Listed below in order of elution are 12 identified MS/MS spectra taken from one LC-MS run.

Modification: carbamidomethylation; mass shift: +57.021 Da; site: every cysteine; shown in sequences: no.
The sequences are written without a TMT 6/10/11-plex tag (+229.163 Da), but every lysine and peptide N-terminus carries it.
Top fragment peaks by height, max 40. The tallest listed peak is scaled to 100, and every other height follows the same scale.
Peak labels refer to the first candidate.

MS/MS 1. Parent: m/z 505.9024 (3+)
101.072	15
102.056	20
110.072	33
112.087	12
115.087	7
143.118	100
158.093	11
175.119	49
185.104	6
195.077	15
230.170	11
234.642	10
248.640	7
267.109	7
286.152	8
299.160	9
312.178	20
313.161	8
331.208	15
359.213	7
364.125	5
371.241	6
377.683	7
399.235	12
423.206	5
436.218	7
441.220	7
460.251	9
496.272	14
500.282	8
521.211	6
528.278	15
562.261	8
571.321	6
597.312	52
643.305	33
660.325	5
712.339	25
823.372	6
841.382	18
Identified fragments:
175.12: y1
110.07: Imm-H
102.06: Imm-E
496.27: b2
112.09: Imm-R-17
158.09: y1-17
230.17: whole tag
313.16: b3^2+
562.26: y6
359.21: b1
248.64: b2^2+
377.68: b4^2+
Candidates, best first:
1) EHEEAESGEGGR: 99%
Monoisotopic mass: 1514.6800 Da

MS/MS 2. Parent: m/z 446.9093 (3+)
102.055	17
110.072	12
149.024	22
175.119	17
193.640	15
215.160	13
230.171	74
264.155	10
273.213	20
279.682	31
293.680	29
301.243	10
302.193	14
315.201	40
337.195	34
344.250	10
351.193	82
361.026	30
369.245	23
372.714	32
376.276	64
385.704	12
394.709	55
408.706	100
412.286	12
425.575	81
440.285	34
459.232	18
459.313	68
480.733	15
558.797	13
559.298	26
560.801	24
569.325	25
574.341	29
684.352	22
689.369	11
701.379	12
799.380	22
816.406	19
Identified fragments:
408.71: b5^2+
351.19: b4^2+
425.58: parent-64^3+
230.17: whole tag
459.31: y2-64
376.28: y1
440.29: b2-17
574.34: y3-64
293.68: b3^2+
569.33: b3-17
684.35: b4-17
799.38: b5-17
816.41: b5
102.06: Imm-E
193.64: b1^2+
701.38: b4
689.37: y4-64
Candidates, best first:
1) RAEDDM(ox)K: 99%
Monoisotopic mass: 1337.7015 Da

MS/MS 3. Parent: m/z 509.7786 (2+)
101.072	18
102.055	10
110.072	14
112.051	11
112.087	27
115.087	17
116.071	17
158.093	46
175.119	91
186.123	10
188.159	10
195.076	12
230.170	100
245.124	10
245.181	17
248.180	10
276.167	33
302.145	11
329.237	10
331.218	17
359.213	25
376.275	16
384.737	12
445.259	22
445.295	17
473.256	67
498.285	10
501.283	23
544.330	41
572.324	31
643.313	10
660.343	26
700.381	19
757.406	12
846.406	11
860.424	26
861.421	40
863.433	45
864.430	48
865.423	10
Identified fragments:
230.17: whole tag
175.12: y1
473.26: b2
158.09: y1-17
544.33: a3
572.32: b3
112.09: Imm-R-17
660.34: y6
359.21: b1
445.26: a2
700.38: b4
101.07: Imm-Q
331.22: a1
757.41: b5
302.15: y3-17
102.06: Imm-E
245.12: y2-17
643.31: y6-17
Candidates, best first:
1) ENVQGSR: 99%
Monoisotopic mass: 1017.5406 Da

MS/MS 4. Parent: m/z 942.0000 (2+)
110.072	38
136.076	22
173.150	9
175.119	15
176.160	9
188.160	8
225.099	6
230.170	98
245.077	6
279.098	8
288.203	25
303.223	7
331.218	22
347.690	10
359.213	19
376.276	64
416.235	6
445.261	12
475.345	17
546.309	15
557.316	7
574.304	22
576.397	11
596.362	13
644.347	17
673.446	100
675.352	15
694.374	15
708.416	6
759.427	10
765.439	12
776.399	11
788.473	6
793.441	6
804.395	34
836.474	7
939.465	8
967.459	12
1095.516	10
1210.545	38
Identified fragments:
673.45: y4
230.17: whole tag
376.28: y1
1210.55: b8
804.40: b5
331.22: b1
136.08: Imm-Y
574.30: b3
475.35: y2
546.31: a3
675.35: b4
967.46: b6
445.26: b2
776.40: a5
576.40: y3
1095.52: b7
939.47: a6
303.22: a1
788.47: y5
Candidates, best first:
1) TNETEYQDPTVK: 99%
Monoisotopic mass: 1881.9726 Da
Probable co-eluting peptide: EPTHVEESHSQQTTLEYGYK [z=3] - b3 557.32, y3 596.36, b4 694.37, y4 759.43, b5 793.44

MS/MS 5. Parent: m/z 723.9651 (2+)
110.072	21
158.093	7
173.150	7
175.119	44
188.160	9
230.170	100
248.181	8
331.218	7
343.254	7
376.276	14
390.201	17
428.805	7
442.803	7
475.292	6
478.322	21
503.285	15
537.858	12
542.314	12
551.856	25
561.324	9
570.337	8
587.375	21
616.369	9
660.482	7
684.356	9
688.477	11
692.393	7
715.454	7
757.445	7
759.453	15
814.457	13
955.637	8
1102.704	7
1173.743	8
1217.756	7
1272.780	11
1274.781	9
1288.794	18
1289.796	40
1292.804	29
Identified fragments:
230.17: whole tag
175.12: y1
551.86: b6^2+
587.38: b7^2+
478.32: b5^2+
759.45: y7
688.48: b2
955.64: b5
1173.74: b7
442.80: b4^2+
158.09: y1-17
660.48: a2
331.22: b1
1102.70: b6
715.45: parent-17^2+
Candidates, best first:
1) TKPVAFAVR: 99%
Monoisotopic mass: 1445.9124 Da

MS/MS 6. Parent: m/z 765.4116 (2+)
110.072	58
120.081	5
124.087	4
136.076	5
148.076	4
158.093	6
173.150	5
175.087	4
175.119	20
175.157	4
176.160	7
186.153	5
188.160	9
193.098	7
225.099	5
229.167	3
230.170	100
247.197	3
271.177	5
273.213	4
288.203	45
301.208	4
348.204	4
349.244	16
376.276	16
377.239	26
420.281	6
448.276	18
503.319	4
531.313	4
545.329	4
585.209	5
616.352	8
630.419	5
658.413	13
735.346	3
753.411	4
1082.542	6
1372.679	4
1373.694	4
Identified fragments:
230.17: whole tag
110.07: Imm-H
288.20: y2
377.24: b1
175.12: y1
448.28: b2
349.24: a1
658.41: b4
420.28: a2
158.09: y1-17
1082.54: y9
225.10: internal HS
630.42: a4
271.18: y2-17
120.08: Imm-F
545.33: b3
348.20: internal PLH
735.35: y6
Candidates, best first:
1) FAPLHSMNDLR: 99%
Monoisotopic mass: 1528.8023 Da

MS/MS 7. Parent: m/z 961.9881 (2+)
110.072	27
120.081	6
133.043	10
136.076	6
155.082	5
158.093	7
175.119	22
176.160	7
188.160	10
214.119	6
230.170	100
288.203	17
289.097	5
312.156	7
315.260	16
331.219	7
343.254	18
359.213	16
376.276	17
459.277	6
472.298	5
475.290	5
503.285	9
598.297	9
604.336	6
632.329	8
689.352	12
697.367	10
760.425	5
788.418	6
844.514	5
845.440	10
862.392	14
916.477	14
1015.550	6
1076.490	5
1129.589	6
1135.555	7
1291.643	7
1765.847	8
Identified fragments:
230.17: whole tag
175.12: y1
343.25: b1
315.26: a1
916.48: b7
689.35: b4
133.04: Imm-C(cam)
845.44: b6
503.29: b2
632.33: b3
158.09: y1-17
1291.64: y13
1135.56: y11
1015.55: b8
788.42: b5
604.34: a3
1129.59: b9
214.12: internal GVG
475.29: a2
760.43: a5
Candidates, best first:
1) LCEGVGAVNVCVSSSR: 99%
Monoisotopic mass: 1921.9553 Da

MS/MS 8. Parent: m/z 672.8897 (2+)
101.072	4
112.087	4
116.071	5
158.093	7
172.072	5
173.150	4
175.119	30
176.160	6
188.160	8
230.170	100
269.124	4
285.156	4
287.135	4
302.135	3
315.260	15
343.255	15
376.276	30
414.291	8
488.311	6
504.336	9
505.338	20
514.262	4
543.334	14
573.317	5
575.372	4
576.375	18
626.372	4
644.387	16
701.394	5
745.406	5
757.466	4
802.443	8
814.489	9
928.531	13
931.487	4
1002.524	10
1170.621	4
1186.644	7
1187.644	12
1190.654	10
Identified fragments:
230.17: whole tag
175.12: y1
644.39: b4
315.26: a1
343.26: b1
543.33: b3
928.53: b7
1002.52: y9
814.49: b6
802.44: y7
414.29: b2
158.09: y1-17
701.39: y6
285.16: internal LGN
626.37: b4-18
287.14: y2-17
514.26: y4-17
112.09: Imm-R-17
757.47: b5
931.49: y8
302.14: internal AET
Candidates, best first:
1) IAETLGNIER: 99%
Monoisotopic mass: 1343.7612 Da

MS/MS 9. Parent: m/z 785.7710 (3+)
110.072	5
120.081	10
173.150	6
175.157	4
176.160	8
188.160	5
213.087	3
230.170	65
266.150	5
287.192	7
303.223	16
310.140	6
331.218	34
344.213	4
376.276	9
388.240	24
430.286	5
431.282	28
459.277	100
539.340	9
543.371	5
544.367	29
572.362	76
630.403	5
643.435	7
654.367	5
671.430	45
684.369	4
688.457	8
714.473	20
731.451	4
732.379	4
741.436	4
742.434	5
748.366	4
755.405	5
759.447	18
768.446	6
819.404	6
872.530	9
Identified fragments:
230.17: whole tag
331.22: b1
759.45: b5
303.22: a1
872.53: b6
430.29: b2
630.40: b4
543.37: b3
732.38: y6
731.45: a5
741.44: b5-18
Candidates, best first:
1) TVLSELPPAATGSGLAINVCR: 90%
Monoisotopic mass: 2354.2831 Da

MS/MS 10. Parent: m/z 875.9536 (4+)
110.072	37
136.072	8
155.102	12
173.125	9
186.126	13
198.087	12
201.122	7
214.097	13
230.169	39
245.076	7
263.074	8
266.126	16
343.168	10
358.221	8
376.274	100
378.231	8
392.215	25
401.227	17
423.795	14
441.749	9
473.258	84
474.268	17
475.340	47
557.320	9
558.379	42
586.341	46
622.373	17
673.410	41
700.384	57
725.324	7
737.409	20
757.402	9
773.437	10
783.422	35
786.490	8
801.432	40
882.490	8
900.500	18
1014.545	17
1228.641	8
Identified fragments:
376.27: y1
473.26: b3
700.38: b5
586.34: b4
558.38: y3-64
673.41: y4-64
801.43: b6
230.17: whole tag
110.07: Imm-H
783.42: b6-18
737.41: y4
900.50: b7
1014.55: b8
266.13: internal HQ
773.44: a6
786.49: y5-64
1228.64: b10
882.49: b7-18
245.08: internal DE
201.12: internal TV
Candidates, best first:
1) GADINTVNVDGLTALHQACIDENLDM(ox)VK: 90%
Monoisotopic mass: 3499.7693 Da

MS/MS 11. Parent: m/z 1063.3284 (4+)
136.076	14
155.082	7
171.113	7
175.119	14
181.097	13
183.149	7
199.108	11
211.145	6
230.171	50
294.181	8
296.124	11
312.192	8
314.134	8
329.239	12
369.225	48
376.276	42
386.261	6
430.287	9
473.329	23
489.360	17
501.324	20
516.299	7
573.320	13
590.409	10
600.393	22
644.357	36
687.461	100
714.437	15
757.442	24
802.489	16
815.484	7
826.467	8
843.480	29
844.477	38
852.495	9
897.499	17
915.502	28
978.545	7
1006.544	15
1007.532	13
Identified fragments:
687.46: y4
230.17: whole tag
376.28: y1
844.48: b7
644.36: b5
757.44: b6
489.36: y2
897.50: b8-18
802.49: y5
136.08: Imm-Y
573.32: b4
181.10: internal PT-18
199.11: internal PT
296.12: internal PSE-18
590.41: y3
826.47: b7-18
294.18: internal PTI-18
314.13: internal PSE
312.19: internal PTI
516.30: b3
171.11: internal PT-28
Candidates, best first:
1) NTAGAISAPSESTGTIICKDEYEAPTIVLDPTIK: 90%
Monoisotopic mass: 4249.2648 Da

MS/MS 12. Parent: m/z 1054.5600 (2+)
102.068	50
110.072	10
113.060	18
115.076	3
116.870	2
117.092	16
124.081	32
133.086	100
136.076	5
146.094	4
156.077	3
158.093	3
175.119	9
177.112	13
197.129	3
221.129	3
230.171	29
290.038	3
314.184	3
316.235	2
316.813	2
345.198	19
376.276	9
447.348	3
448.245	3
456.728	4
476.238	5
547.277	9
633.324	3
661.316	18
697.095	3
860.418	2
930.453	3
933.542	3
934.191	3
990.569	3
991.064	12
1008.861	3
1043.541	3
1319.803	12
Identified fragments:
230.17: whole tag
345.20: b1
661.32: b4
175.12: y1
547.28: b3
476.24: b2
930.45: b7
633.32: a4
448.25: a2
1043.54: b8
158.09: y1-17
Candidates, best first:
1) DMANPTALLLSAVM(ox)M(ox)LR: 90%
Monoisotopic mass: 2107.1042 Da

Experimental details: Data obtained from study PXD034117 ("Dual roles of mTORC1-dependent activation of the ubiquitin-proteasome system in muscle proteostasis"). The sample was taken from Mus musculus. Conditions of this sample: material: skeletal muscle. Proteins were proteolysed with trypsin. Measurements were performed with Q Exactive HF as the instrument.